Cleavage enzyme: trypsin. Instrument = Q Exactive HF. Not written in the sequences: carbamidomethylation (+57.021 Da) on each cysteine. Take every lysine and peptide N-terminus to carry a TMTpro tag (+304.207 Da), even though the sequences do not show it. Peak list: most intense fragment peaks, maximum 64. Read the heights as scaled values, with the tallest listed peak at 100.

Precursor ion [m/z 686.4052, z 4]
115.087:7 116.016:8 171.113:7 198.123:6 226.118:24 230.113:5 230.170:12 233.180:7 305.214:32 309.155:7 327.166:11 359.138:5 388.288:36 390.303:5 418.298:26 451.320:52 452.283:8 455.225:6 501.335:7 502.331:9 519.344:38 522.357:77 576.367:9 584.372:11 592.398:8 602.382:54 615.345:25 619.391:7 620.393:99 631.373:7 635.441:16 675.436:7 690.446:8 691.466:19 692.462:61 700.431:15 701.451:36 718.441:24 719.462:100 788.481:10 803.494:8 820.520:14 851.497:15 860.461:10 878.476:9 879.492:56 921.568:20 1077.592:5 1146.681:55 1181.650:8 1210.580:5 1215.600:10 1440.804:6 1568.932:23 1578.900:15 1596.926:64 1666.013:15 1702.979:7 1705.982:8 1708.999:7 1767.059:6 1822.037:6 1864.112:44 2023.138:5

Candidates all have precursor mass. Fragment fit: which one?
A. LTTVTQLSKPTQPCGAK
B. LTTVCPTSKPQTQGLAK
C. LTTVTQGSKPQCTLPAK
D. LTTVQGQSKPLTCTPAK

Answer: B

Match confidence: 99%
Annotated peaks: 451.320 (y1), 522.357 (y2), 635.441 (y3), 692.462 (y4), 820.520 (y5), 921.568 (y6), 1146.681 (y8), 1666.013 (y10), 1767.059 (y11), 1864.112 (y12), 418.298 (b1), 519.344 (b2), 620.393 (b3), 719.462 (b4), 879.492 (b5), 1077.592 (b7), 1596.926 (b9), 1822.037 (b11), 675.436 (y4-NH3), 803.494 (y5-NH3), 452.283 (y6-H2O(2+)), 501.335 (b2-H2O), 602.382 (b3-H2O), 701.451 (b4-H2O), 390.303 (a1), 592.398 (a3), 691.466 (a4), 851.497 (a5), 1568.932 (a9), 171.113 (internal-GL), 198.123 (internal-PQ-CO), 226.118 (internal-PQ), 230.113 (internal-QT), 309.155 (internal-PQT-H2O), 327.166 (internal-PQT), 359.138 (internal-CPT), 455.225 (internal-PQTQ), 718.441 (internal-PTSK), 305.214 (intact tag)